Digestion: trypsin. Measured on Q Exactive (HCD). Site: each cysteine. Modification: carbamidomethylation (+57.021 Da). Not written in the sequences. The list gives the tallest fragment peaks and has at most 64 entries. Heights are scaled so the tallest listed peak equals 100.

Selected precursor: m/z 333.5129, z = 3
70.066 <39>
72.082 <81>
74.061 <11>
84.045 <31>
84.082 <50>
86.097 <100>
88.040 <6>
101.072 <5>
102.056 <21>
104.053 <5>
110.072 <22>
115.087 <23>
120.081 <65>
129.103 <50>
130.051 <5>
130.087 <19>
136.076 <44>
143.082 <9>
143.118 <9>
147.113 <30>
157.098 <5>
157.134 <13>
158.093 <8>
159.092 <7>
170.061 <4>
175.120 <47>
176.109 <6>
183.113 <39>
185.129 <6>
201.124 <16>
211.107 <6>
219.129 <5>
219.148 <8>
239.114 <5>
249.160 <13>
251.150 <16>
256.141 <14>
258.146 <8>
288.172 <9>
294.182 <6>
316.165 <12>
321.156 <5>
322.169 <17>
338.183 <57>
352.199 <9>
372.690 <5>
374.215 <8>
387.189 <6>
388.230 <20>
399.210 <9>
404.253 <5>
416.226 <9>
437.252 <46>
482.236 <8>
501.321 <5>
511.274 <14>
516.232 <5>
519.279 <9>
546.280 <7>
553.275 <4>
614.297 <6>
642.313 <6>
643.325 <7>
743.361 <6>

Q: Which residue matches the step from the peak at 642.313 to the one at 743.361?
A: The gap amounts to 101.048; the matching residue is threonine (T) at residue mass 101.048.

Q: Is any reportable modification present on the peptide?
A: No reportable modification.

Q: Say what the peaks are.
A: 175.120 -> y1, 374.215 -> y3, 511.274 -> y4, 256.141 -> y4²⁺, 642.313 -> y5, 743.361 -> y6, 143.082 -> b2, 158.093 -> y1-NH3, 115.087 -> a2, 74.061 -> imm T, 84.045 -> imm Q-NH3, 86.097 -> imm L/I, 101.072 -> imm Q, 104.053 -> imm M, 110.072 -> imm H

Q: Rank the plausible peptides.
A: AALTMHQAR [secure]

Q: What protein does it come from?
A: RUS family member 1 (Rusf1, Q91W34), residues 210 to 218.